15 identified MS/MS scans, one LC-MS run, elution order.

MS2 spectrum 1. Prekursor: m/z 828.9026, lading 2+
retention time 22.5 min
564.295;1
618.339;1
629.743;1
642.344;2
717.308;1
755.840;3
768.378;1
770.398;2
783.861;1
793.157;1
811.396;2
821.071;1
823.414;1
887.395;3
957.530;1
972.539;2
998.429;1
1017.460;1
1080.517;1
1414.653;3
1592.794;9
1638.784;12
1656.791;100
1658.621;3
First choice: ELDKGVQGLNHGM(+15.99)DK
Reliability: 90%
Theoretical neutral mass: 1655.7937 Da; Cleavages seen: 5 of 14; Measured neutral mass: 1655.791 Da; Order not shown by the fragments: E1-L2, D3-V6, G8-L9, N10-D14
Peak annotations: y6 = 717.308; y8 = 887.395; y13 = 1414.653; b6 = 642.344; b7 = 770.398; b14++ = 755.840; y9-NH3 = 998.429; prec = 1656.791

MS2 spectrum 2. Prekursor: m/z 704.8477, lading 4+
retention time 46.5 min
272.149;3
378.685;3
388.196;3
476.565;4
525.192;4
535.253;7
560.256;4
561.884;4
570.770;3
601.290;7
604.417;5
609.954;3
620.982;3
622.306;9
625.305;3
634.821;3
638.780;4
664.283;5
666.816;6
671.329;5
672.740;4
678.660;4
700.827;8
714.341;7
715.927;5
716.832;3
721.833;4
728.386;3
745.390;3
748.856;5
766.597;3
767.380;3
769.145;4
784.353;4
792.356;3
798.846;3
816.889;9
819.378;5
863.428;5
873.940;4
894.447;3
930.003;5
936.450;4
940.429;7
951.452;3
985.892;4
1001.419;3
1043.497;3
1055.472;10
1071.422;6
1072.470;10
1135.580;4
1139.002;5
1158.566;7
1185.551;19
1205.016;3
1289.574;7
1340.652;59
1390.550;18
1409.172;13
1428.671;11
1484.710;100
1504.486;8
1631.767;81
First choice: AM(+15.99)KPPGGESSNLFGSPEEATPSSRPNR
Reliability: 90%
Theoretical neutral mass: 2815.3195 Da; Cleavages seen: 7 of 26; Measured neutral mass: 2815.362 Da; Order not shown by the fragments: A1-E8, S9-N11, E17-R27
Peak annotations: y11++ = 622.306; y12 = 1340.652; y13++ = 714.341; y13+++ = 476.565; y14 = 1484.710; y15 = 1631.767; b8 = 784.353; b11 = 1072.470; b12 = 1185.551; b13++ = 666.816; b10-H2O = 940.429

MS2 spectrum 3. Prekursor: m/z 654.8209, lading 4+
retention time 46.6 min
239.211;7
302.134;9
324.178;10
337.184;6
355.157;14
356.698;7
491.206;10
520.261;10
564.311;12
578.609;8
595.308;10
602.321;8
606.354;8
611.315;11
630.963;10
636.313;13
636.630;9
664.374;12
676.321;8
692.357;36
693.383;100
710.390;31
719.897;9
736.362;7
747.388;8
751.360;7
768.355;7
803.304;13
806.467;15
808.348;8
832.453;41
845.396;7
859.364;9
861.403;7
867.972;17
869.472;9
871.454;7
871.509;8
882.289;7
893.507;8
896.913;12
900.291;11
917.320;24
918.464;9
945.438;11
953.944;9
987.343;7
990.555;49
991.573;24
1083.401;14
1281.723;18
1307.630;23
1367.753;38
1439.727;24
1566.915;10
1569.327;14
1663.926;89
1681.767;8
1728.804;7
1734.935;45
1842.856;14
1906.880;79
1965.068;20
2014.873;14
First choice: QKPQEVPQENGM(+15.99)EDPSISFSKPK
Reliability: 90%
Theoretical neutral mass: 2615.2537 Da; Cleavages seen: 8 of 22; Measured neutral mass: 2615.254 Da; Order not shown by the fragments: Q1-E5, P7-Q8, E9-D14, F19-K23
Peak annotations: y5 = 606.354; y6 = 693.383; y7 = 806.467; y8 = 893.507; y9 = 990.555; y15 = 1681.767; y17 = 1906.880; y17++ = 953.944; b5 = 611.315; b6 = 710.390; y14-NH3++ = 768.355; y16-NH3++ = 896.913; y17-NH3++ = 945.438; b3-NH3 = 337.184; b8-NH3 = 918.464; internal PQE = 355.157

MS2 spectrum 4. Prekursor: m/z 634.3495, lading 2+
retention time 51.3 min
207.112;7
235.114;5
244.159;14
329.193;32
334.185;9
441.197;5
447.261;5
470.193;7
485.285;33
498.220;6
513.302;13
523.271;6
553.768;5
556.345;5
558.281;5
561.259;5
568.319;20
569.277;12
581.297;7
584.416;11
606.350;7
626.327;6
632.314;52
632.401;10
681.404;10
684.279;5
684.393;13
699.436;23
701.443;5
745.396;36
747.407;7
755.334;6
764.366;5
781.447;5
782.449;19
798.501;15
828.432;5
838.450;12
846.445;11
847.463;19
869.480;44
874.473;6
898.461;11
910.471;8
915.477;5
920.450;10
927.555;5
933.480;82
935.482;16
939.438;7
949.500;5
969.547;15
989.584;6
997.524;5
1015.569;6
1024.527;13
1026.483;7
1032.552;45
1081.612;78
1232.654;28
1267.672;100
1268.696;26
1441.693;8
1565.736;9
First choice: GEGPEVDVKLPK
Reliability: 99%
Theoretical neutral mass: 1266.6820 Da; Cleavages seen: 6 of 11; Measured neutral mass: 1266.684 Da; Order not shown by the fragments: G1-E2, G3-P4, V8-L10, P11-K12
Peak annotations: y5 = 584.416; y6 = 699.436; y7 = 798.501; y8 = 927.555; y10 = 1081.612; b5 = 470.193; b7 = 684.279; b10 = 1024.527
Likely also present: AYVSTLM(+15.99)GVPGR (2+), giving y3 = 329.193; y6 = 632.314; y7 = 745.396; y8 = 846.445; y9 = 933.480; y10 = 1032.552

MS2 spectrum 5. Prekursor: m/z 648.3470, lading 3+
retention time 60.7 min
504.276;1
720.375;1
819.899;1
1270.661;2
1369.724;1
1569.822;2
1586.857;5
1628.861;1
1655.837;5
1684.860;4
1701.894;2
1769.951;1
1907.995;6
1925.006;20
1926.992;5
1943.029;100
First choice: QLDSIVGERGRLDSELR
Reliability: 90%
Theoretical neutral mass: 1942.0232 Da; Cleavages seen: 4 of 16; Measured neutral mass: 1942.019 Da; Order not shown by the fragments: Q1-L2, S4-D13, S14-E15, L16-R17
Peak annotations: y4 = 504.276; y14 = 1586.857; y15 = 1701.894; b13++ = 720.375; b15 = 1655.837; y11-NH3 = 1270.661; y12-NH3 = 1369.724; y14-NH3 = 1569.822; y15-NH3 = 1684.860; b15-NH3++ = 819.899; prec = 1943.029

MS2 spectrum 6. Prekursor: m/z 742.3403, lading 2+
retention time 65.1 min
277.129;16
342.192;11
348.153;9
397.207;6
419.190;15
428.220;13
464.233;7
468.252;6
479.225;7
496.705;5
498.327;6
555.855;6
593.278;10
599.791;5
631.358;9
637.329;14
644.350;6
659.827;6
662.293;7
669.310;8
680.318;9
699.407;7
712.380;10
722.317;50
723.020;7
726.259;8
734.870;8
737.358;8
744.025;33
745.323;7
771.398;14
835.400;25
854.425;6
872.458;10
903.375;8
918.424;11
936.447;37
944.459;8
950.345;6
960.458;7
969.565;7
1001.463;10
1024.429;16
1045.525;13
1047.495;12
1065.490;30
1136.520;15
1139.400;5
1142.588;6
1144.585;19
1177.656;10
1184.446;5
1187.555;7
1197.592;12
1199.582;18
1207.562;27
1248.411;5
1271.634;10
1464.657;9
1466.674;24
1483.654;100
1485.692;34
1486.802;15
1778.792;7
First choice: FEAAETLEEAAM(+15.99)R
Reliability: 99%
Theoretical neutral mass: 1482.6661 Da; Cleavages seen: 8 of 12; Measured neutral mass: 1482.666 Da; Order not shown by the fragments: F1-E2, A10-R13
Peak annotations: y4 = 464.233; y5 = 593.278; y6 = 722.317; y7 = 835.400; y8 = 936.447; y9 = 1065.490; y10 = 1136.520; y11 = 1207.562; b3 = 348.153; b4 = 419.190; y7-CH4SO = 771.398; y8-H2O = 918.424; y9-H2O = 1047.495

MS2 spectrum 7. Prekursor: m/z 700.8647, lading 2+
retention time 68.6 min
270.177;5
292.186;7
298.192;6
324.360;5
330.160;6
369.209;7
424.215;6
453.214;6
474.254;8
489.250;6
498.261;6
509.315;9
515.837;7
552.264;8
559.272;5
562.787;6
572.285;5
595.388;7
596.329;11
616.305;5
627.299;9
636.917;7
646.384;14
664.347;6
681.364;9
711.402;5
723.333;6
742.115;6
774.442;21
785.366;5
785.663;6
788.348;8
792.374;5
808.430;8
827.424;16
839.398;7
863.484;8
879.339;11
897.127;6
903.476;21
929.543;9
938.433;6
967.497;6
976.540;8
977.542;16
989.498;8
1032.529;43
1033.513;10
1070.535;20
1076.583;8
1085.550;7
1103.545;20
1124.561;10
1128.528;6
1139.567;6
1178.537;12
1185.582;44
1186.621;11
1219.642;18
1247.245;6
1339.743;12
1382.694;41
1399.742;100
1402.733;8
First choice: (+42.01)-AALAEEQTEVAVK
Reliability: 90%
Theoretical neutral mass: 1399.7195 Da; Cleavages seen: 5 of 12; Measured neutral mass: 1399.715 Da; Order not shown by the fragments: A1-L3, T8-K13
Peak annotations: y6 = 646.384; y7 = 774.442; y8 = 903.476; y9 = 1032.529; y10 = 1103.545; b4 = 369.209; b5 = 498.261; b6 = 627.299; y10-H2O = 1085.550; a3 = 270.177

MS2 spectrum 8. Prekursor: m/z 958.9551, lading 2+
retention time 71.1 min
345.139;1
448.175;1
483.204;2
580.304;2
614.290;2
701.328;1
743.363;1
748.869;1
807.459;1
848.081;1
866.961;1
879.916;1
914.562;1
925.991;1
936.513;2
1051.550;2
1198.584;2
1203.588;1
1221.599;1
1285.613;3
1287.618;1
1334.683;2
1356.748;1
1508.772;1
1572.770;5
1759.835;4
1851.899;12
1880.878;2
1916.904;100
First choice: ASWSSLSM(+15.99)DEKVELYR
Reliability: 90%
Theoretical neutral mass: 1915.8986 Da; Cleavages seen: 9 of 15; Measured neutral mass: 1915.896 Da; Order not shown by the fragments: A1-S2, S5-L6, K11-V12, E13-R16
Peak annotations: y4 = 580.304; y6 = 807.459; y7 = 936.513; y8 = 1051.550; y9 = 1198.584; y10 = 1285.613; y12++ = 743.363; y13 = 1572.770; y14++ = 879.916; b6-H2O = 614.290; b7-H2O = 701.328; prec = 1916.904

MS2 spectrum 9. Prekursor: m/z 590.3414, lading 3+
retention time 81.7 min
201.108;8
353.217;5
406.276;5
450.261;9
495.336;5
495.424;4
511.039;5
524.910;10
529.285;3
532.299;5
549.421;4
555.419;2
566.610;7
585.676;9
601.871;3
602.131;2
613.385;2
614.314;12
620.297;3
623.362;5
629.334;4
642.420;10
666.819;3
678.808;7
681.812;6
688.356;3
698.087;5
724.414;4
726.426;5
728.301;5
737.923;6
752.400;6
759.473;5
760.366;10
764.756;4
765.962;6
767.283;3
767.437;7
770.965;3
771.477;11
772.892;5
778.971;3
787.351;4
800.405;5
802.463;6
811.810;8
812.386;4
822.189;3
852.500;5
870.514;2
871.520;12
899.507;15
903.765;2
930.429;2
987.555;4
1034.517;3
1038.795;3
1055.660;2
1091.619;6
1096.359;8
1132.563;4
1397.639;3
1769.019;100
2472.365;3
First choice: EVFRPLKPADLTALAK
Reliability: 90%
Theoretical neutral mass: 1768.0247 Da; Cleavages seen: 4 of 15; Measured neutral mass: 1768.002 Da; Order not shown by the fragments: E1-V2, F3-P5, L6-K7, A9-K16
Peak annotations: y8 = 802.463; y9 = 899.507; y9++ = 450.261; y14++ = 770.965; b5 = 629.334; b7 = 870.514; b6-H2O = 724.414; b7-H2O = 852.500; b14-H2O++ = 767.437; prec = 1769.019

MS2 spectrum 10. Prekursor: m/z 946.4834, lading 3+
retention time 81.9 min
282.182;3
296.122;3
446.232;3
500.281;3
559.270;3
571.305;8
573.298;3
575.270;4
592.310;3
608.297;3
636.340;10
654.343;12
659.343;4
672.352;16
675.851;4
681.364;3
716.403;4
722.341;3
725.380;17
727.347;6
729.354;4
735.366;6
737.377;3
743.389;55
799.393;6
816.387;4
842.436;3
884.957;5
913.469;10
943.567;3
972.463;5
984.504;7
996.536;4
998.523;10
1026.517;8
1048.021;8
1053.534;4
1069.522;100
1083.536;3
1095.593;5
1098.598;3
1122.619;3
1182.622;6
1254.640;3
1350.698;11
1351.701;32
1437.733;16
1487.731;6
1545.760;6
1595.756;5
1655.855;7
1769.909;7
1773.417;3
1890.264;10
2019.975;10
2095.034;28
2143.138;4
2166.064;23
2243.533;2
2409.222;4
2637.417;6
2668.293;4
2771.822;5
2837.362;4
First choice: TAPTSTIAPGVVM(+15.99)ASSPALPTQPAEEAAR
Reliability: 90%
Theoretical neutral mass: 2836.4277 Da; Cleavages seen: 13 of 28; Measured neutral mass: 2836.428 Da; Order not shown by the fragments: T1-T6, P9-V11, M13-S15, P17-A18, T21-Q22, P23-A24, E26-R29
Peak annotations: y4 = 446.232; y5 = 575.270; y9 = 972.463; y10 = 1069.522; y11 = 1182.622; y13 = 1350.698; y13++ = 675.851; y14 = 1437.733; y21++ = 1048.021; y22 = 2166.064; y22++ = 1083.536; b6 = 559.270; b7 = 672.352; b8 = 743.389; b11 = 996.536; b12 = 1095.593; b16 = 1487.731; b18 = 1655.855; b22 = 2095.034; b7-H2O = 654.343; b8-H2O = 725.380; internal IAP = 282.182; internal PTSTIA = 571.305

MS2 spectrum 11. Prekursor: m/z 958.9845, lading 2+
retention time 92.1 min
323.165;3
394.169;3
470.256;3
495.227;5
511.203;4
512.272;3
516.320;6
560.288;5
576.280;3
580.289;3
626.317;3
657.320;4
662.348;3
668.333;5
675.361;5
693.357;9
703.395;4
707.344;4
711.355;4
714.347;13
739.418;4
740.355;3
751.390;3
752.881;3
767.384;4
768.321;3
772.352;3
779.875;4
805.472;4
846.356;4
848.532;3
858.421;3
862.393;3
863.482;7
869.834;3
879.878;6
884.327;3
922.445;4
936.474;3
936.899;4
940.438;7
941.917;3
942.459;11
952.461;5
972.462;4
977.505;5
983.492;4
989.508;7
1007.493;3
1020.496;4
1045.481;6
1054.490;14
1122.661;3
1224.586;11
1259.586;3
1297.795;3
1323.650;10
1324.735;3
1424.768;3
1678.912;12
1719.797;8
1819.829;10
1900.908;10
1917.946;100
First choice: M(+15.99)SIFVVGINPEGPAAADGR
Reliability: 90%
Theoretical neutral mass: 1915.9462 Da; Cleavages seen: 8 of 18; Measured neutral mass: 1915.954 Da; Order not shown by the fragments: M1-F4, G7-I8, P10-E11, A14-R19
Peak annotations: y6 = 560.288; y7 = 657.320; y8 = 714.347; y10 = 940.438; y11 = 1054.490; y13 = 1224.586; y14 = 1323.650; y14++ = 662.348; b4 = 495.227; b6 = 693.357; b8 = 863.482; b9 = 977.505; y10-H2O = 922.445; b5-H2O = 576.280; b6-H2O = 675.361

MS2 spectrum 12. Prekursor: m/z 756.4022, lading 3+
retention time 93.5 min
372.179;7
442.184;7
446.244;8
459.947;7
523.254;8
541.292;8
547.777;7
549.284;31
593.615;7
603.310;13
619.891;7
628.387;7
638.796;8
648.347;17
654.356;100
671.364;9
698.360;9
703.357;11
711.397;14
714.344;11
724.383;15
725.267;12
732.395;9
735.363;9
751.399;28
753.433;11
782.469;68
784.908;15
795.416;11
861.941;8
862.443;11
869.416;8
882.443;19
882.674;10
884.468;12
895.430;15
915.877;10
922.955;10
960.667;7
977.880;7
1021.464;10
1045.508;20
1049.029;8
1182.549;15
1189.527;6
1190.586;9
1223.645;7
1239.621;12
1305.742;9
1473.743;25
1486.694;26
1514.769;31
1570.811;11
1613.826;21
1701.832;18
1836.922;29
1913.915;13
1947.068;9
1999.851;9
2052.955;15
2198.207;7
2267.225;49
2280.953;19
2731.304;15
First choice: LGFINWDAINKNQVPPPSTR
Reliability: 90%
Theoretical neutral mass: 2266.1859 Da; Cleavages seen: 6 of 19; Measured neutral mass: 2266.185 Da; Order not shown by the fragments: L1-G2, F3-I4, W6-D7, A8-Q13, P15-R20
Peak annotations: y6 = 654.356; y7 = 753.433; y13++ = 711.397; y15++ = 861.941; y16 = 1836.922; y18++ = 1049.029; b13 = 1514.769; b14 = 1613.826; b6-NH3 = 714.344; y15++ isotope = 862.443

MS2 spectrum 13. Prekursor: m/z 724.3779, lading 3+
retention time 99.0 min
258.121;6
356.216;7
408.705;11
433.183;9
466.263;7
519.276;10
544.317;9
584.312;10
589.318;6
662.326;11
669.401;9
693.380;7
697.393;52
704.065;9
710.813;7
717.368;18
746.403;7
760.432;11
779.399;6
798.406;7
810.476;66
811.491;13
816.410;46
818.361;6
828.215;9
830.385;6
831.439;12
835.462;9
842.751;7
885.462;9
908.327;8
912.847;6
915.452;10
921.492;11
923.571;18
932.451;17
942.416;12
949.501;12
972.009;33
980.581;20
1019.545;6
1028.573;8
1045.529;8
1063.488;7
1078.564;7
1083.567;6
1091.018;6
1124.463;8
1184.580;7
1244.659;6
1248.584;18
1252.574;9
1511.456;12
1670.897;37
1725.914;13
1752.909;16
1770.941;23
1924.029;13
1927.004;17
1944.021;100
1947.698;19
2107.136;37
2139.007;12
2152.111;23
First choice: NRELAILLGM(+15.99)LDPAEKDEK
Reliability: 90%
Theoretical neutral mass: 2170.1304 Da; Cleavages seen: 7 of 18; Measured neutral mass: 2170.112 Da; Order not shown by the fragments: N1-A5, M10-D12, P13-E15, K16-K19
Peak annotations: y4 = 519.276; y7 = 816.410; y7++ = 408.705; y11 = 1248.584; b5 = 584.312; b6 = 697.393; b7 = 810.476; b8 = 923.571; b9 = 980.581; y7-H2O = 798.406; y11-CH4SO = 1184.580; a6 = 669.401

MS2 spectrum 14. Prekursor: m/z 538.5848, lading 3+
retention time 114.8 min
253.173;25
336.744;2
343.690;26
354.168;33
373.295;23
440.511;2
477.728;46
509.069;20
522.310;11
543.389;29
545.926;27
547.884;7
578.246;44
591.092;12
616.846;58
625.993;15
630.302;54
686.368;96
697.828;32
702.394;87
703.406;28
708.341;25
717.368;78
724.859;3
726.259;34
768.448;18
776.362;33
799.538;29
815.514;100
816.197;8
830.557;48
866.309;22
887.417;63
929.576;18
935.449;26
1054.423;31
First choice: (-17.03)-QSREEEWFHQVR
Reliability: 90%
Theoretical neutral mass: 1612.7383 Da; Cleavages seen: 3 of 11; Measured neutral mass: 1612.733 Da; Order not shown by the fragments: Q1-S2, E4-W7, F8-R12
Peak annotations: y5 = 686.368; y5++ = 343.690; y9++ = 630.302; y10++ = 708.341

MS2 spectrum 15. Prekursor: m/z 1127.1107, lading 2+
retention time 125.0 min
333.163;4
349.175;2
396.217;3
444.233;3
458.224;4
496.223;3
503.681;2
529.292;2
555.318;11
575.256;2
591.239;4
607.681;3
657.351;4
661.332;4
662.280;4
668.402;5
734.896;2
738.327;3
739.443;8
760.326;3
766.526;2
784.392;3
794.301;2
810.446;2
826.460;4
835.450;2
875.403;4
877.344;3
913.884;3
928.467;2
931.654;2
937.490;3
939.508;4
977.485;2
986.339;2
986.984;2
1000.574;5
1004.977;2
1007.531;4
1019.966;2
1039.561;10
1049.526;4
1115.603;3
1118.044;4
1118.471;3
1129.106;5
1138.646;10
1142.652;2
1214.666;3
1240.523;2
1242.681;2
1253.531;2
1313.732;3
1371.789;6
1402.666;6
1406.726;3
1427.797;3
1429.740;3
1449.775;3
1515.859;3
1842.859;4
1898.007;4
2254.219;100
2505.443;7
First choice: LLEAQIASGGVVDPVNSVFLPK
Reliability: 90%
Theoretical neutral mass: 2252.2416 Da; Cleavages seen: 10 of 21; Measured neutral mass: 2252.207 Da; Order not shown by the fragments: L1-E3, A4-Q5, P14-V15, N16-K22
Peak annotations: y9 = 1000.574; y10 = 1115.603; y11 = 1214.666; y12 = 1313.732; y14 = 1427.797; y19 = 1898.007; b5 = 555.318; b6 = 668.402; b7 = 739.443; b8 = 826.460; b11 = 1039.561; b12 = 1138.646; b15 = 1449.775

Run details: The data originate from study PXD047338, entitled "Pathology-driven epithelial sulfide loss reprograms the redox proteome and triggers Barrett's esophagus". The analysed material came from Homo sapiens. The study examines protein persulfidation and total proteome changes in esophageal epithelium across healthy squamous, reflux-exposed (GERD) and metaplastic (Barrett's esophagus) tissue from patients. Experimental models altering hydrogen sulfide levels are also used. Sample conditions: material: esophageal biopsy. The sample was digested using trypsin. Data acquired on timsTOF Pro 2.